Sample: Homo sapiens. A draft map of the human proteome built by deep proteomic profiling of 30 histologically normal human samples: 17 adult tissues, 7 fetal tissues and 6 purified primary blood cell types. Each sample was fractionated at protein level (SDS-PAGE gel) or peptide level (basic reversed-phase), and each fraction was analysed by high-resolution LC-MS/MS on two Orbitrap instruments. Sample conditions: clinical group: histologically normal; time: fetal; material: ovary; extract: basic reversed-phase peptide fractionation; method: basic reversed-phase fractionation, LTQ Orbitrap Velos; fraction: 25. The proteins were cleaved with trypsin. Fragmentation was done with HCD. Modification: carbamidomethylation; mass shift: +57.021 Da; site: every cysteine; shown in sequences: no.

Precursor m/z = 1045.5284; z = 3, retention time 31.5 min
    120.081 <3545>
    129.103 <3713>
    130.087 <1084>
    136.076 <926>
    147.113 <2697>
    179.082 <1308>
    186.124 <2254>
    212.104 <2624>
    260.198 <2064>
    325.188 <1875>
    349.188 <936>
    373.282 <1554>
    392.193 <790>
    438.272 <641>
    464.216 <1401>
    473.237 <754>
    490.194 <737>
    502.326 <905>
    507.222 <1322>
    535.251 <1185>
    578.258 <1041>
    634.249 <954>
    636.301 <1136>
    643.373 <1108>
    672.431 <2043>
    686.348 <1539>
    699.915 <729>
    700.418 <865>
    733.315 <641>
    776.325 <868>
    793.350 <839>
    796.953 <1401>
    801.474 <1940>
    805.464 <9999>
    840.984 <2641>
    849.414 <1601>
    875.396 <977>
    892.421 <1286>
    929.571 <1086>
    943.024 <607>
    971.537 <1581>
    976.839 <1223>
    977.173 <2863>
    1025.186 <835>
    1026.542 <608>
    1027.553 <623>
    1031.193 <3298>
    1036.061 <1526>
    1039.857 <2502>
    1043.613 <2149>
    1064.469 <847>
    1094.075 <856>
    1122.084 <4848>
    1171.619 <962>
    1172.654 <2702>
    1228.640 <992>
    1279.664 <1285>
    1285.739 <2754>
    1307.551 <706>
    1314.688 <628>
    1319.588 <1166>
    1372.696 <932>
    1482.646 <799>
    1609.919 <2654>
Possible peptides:
1) [Carbamyl]-YGKDATNVGDEGGFAPNILENKEGLELLK (high, 99%)
Modifications: carbamylation on the N-terminus | Theoretical neutral mass: 3133.5568 Da | Error: +2.1 ppm | Cleavages seen: 24 of 28 | From protein: Alpha-enolase (ENO1, P06733) | Position in protein: 200-228 | Species: Homo sapiens
Marked peaks: imm. F = 120.081, y1-H2O = 129.103, y1-NH3 = 130.087, imm. Y = 136.076, y1 = 147.113, a1 = 179.082, int(GK) = 186.124, int(PN) = 212.104, y2 = 260.198, int(PNI) = 325.188, y3 = 373.282, b3 = 392.193, int(PNIL) = 438.272, b4-NH3 = 490.194, y4 = 502.326, b4 = 507.222, b5 = 578.258, y11++ = 643.373, y6 = 672.431, y12++ = 699.915, y12++ 13C = 700.418, b7-NH3 = 776.325, b7 = 793.350, y14-NH3++ = 796.953, y7 = 801.474, y14++ = 805.464, y15++ = 840.984, b8-NH3 = 875.396, b8 = 892.421, y8 = 929.571, y17++ = 943.024, y18++ = 971.537, y28+++ = 976.839, y28+++ 13C = 977.173, y19-NH3++ = 1027.553, y19++ = 1036.061, precursor-NH3+++ = 1039.857, y9 = 1043.613, b10 = 1064.469, y21++ = 1122.084, y22++ = 1171.619, y10 = 1172.654, y23++ = 1228.640, y11 = 1285.739, b13 = 1307.551, y25++ = 1314.688, y14 = 1609.919